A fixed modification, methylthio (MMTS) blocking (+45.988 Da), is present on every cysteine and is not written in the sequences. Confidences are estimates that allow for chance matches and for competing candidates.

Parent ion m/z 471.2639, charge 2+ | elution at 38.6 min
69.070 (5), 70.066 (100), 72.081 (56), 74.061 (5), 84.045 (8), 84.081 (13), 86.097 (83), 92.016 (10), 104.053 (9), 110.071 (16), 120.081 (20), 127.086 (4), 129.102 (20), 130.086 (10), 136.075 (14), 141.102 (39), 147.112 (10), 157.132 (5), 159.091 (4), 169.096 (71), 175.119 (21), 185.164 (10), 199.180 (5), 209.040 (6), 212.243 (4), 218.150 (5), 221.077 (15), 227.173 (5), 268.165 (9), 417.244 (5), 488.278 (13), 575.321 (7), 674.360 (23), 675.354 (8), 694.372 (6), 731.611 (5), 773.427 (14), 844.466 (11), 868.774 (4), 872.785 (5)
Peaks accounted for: [(175.119, "y1"), (417.244, "y3"), (488.278, "y4"), (674.360, "y5"), (773.427, "y6"), (844.466, "y7"), (169.096, "b2"), (268.165, "b3"), (141.102, "a2"), (70.066, "Imm-P"), (72.081, "Imm-V"), (84.045, "Imm-E-H2O"), (86.097, "Imm-L/I"), (159.091, "Imm-W")]
Best match: PAVWALER, probability 99%
Mods: none
Precursor mass error: +0.2 ppm
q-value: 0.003
Precursor neutral mass: 940.513 Da

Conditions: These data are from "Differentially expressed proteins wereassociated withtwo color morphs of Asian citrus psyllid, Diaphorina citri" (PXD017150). Sample from Diaphorina citri. Protease used: trypsin. Mass spectrometer used: Q Exactive.